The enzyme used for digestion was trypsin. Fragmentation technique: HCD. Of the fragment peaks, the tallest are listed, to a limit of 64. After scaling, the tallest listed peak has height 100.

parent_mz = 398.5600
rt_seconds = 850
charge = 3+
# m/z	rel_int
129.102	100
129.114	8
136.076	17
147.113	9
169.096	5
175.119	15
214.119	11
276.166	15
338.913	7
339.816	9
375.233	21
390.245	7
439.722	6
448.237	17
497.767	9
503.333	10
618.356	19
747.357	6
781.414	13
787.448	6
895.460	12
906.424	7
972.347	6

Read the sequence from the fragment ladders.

The precursor, m/z 398.5600 with charge state 3+, has neutral mass 1192.658 Da.

y series (read from the C-terminus; start 19.018, water plus a proton):
y1 175.119: +156.101 = R
y2 276.166: +101.047 = T
y3 375.233: +99.067 = V
y4 503.333: +128.100 = K
y5 618.356: +115.023 = D
y6 781.414: +163.058 = Y
y7 895.460: +114.046 = N
Step from the final y ion to the whole peptide (MH+): 298.21 = an unresolved gap

These steps get as far as [298.21 Da]NYDKVTR, leaving the gaps open.

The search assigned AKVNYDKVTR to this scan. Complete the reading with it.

298.21 Da is AKV, whose residues add up to 298.200.
Whole peptide: calculated 1192.656 Da, measured 1192.658.

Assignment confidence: confident, 99%
Peaks accounted for: 129.114 = immonium R, 136.076 = immonium Y, 175.119 = y1, 214.119 = internal VN, 276.166 = y2, 375.233 = y3, 439.722 = y7-NH3++, 448.237 = y7++, 497.767 = y8++, 503.333 = y4, 618.356 = y5, 781.414 = y6, 895.460 = y7